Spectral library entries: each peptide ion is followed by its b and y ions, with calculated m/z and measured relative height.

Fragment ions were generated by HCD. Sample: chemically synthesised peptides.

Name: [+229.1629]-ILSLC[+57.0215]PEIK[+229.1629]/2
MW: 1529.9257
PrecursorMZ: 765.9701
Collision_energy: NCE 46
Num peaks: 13
343.254 100 b1
376.276 51 y1
456.338 58 b2
489.360 30 y2
543.370 72 b3
618.402 6 y3
656.454 17 b4
715.455 36 y4
816.485 10 b5
875.486 8 y5
988.570 1 y6
1042.580 2 b7
1075.602 2 y7

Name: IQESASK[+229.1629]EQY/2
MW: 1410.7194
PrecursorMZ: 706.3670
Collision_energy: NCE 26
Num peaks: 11
242.150 45 b2
371.193 11 b3
585.796 7 y8^2
615.830 15 b9^2
796.440 13 y4
883.472 37 y5
954.509 24 y6
973.552 12 b7
1041.541 43 y7
1102.594 20 b8
1170.584 100 y8

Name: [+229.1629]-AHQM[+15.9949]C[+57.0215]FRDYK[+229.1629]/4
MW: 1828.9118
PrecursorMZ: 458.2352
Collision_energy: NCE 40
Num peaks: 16
219.637 28 b2^2
270.173 2 y2^2
283.666 19 b3^2
301.207 100 b1
357.184 4 b4^2
376.276 41 y1
405.737 8 y4^2
438.266 64 b2
464.892 2 y8^3
479.271 21 y5^2
539.339 29 y2
559.287 30 y6^2
566.325 6 b3
632.804 1 y7^2
654.366 23 y3
696.834 1 y8^2

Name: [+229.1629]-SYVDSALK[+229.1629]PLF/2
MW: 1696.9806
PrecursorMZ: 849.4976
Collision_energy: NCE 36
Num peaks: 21
166.086 1 y1
279.170 2 y2
317.202 18 b1
376.223 6 y3
480.266 24 b2
579.334 16 b3
661.890 100 b8^2
694.361 55 b4
710.416 7 b9^2
733.481 21 y4
766.958 18 b10^2
781.393 20 b5
846.565 8 y5
852.430 38 b6
917.602 6 y6
965.514 36 b7
1004.634 18 y7
1119.661 10 y8
1218.729 5 y9
1322.772 4 b8
1381.793 3 y10

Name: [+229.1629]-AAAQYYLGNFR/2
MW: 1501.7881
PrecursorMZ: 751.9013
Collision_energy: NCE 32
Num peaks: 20
175.119 65 y1
301.207 73 b1
322.187 8 y2
372.244 53 b2
436.230 4 y3
443.282 43 b3
493.252 23 y4
571.340 78 b4
606.336 18 y5
734.403 100 b5
769.399 27 y6
897.467 69 b6
932.462 33 y7
1010.551 40 b7
1060.521 33 y8
1067.572 17 b8
1131.558 49 y9
1181.615 27 b9
1202.595 72 y10
1328.684 24 b10

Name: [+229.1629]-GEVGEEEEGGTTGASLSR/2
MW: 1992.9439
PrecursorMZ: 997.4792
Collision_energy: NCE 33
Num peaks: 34
175.119 34 y1
262.151 12 y2
287.192 21 b1
375.235 8 y3
416.234 100 b2
462.267 12 y4
515.303 55 b3
533.304 7 y5
572.324 21 b4
590.326 18 y6
691.373 11 y7
701.367 44 b5
792.421 5 y8
830.409 34 b6
849.442 9 y9
906.464 53 y10
959.452 38 b7
1035.506 28 y11
1088.495 37 b8
1145.516 10 b9
1164.549 24 y12
1202.537 9 b10
1293.592 21 y13
1303.585 8 b11
1404.633 6 b12
1422.634 5 y14
1461.654 6 b13
1479.656 23 y15
1532.691 5 b14
1578.724 12 y16
1619.723 3 b15
1707.767 2 y17
1732.807 1 b16
1819.839 3 b17

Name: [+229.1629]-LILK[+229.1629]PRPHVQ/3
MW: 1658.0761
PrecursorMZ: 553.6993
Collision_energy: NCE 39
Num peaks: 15
147.076 44 y1
246.145 28 y2
343.254 68 b1
383.204 10 y3
456.338 34 b2
463.844 100 b4^2
480.257 33 y4
512.370 8 b5^2
569.422 50 b3
590.421 22 b6^2
602.380 26 y8^2
658.922 50 y9^2
707.477 55 b8^2
733.410 67 y6
1090.668 9 y7

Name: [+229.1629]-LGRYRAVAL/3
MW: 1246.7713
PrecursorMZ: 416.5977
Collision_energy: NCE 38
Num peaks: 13
132.102 100 y1
203.139 38 y2
278.692 38 b3^2
343.254 19 b1
360.224 10 b4^2
400.276 10 b2
438.274 12 b5^2
453.269 23 y8^2
473.793 13 b6^2
523.327 15 b7^2
558.846 8 b8^2
692.409 17 y6
719.440 4 b4

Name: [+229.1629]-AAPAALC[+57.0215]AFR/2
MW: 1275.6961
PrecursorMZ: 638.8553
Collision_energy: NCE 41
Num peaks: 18
175.119 66 y1
301.207 100 b1
322.187 10 y2
372.244 65 b2
393.224 14 y3
453.237 2 y8^2
469.297 6 b3
540.334 53 b4
553.255 11 y4
611.371 98 b5
666.339 9 y5
724.456 36 b6
737.376 9 y6
808.413 9 y7
884.486 13 b7
905.466 52 y8
955.523 4 b8
976.503 28 y9